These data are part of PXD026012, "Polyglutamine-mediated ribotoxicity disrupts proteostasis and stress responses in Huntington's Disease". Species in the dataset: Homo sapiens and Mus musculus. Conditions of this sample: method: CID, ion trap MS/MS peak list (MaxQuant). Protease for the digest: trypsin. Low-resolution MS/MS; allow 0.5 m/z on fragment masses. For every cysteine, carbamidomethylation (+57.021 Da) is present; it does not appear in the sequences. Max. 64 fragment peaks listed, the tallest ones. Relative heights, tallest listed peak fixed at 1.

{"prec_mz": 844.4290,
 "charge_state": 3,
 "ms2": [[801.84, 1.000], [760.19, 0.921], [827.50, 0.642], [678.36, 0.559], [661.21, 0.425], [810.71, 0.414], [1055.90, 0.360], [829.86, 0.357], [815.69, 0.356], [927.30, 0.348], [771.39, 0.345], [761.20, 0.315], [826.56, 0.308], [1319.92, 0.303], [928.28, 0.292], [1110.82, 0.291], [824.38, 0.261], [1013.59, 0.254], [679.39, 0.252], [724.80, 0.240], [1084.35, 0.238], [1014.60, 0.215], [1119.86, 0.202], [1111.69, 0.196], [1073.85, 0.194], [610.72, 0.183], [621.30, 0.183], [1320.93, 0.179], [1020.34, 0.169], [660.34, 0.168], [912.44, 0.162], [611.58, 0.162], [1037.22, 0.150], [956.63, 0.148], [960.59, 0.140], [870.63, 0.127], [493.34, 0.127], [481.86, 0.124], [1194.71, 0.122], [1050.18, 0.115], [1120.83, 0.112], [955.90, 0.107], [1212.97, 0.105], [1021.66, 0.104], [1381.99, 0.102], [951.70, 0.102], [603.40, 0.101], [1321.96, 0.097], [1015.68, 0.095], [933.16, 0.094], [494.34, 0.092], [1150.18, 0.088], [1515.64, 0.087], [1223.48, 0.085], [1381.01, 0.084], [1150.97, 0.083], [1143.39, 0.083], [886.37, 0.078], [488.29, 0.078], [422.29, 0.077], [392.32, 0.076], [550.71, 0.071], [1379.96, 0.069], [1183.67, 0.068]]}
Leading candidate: (carb)-HLPPPLYVLFVQATAYGQACDK
Confidence: 85%
Other possibilities: none
Modified residues: carbamylation on the N-terminus | Elemental formula: C117H175N29O32S | Monoisotopic mass: 2530.2679 Da | Share of listed intensity explained: 50% | Backbone bonds with an ion: 12 of 21 | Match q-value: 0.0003 | Precursor neutral mass: 2530.265 Da | Order taken from the database: H1-L2, P5-V8, F10-V11, A15-Y16, C20-K22
Peak assignments:
422.29	y3
488.29	b4
493.34	y4
603.40	y5-H2O
621.30	y5
660.34	y6-H2O or b11 2+
678.36	y6
679.39	y6 M+1
724.80	b12 2+
760.19	b13 2+
801.84	b14-H2O 2+
810.71	b14 2+
824.38	y7-NH3
912.44	y8
960.59	b8
1013.59	y9
1020.34	b18 2+
1055.90	b19 2+
1073.85	b9
1084.35	y10
1110.82	y20-H2O 2+
1119.86	y20 2+
1319.92	b11
1320.93	b11 M+1